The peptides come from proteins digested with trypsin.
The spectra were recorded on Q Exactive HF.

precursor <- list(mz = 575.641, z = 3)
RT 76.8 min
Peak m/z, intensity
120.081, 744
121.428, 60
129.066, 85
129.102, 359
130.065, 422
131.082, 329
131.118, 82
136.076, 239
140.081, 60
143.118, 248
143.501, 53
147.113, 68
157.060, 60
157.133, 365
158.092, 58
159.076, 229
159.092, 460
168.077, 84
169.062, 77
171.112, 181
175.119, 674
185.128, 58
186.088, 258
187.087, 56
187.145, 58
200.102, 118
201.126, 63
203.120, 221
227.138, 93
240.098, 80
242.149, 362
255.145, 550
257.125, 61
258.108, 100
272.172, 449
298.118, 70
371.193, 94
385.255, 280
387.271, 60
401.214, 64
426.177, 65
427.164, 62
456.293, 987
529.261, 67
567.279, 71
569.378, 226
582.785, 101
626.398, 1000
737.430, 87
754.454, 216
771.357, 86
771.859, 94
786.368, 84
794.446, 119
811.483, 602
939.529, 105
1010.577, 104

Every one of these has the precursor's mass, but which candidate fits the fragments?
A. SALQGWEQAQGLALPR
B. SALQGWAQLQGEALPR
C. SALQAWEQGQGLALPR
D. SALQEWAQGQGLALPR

SALQEWAQGQGLALPR, labeled D.

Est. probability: 99%
Fragment annotation: {"626.398": "y6+", "456.293": "y4+", "175.119": "y1+", "811.483": "y8+", "255.145": "y2-NH3+", "159.092": "immonium W", "272.172": "y2+", "157.133": "AL-CO internal", "242.149": "LQ internal", "131.082": "a2+", "385.255": "y3+", "186.088": "QG internal", "143.118": "GL-CO internal", "159.076": "b2+", "569.378": "y5+", "754.454": "y7+", "171.112": "GL internal", "794.446": "y8-NH3+", "200.102": "AQ internal", "939.529": "y9+", "1010.577": "y10+", "258.108": "QE internal", "371.193": "LQE internal", "737.430": "y7-NH3+", "786.368": "b7+", "240.098": "QE-H2O internal", "529.261": "b5+", "257.125": "AQG internal", "185.128": "AL internal", "158.092": "y1-NH3+"}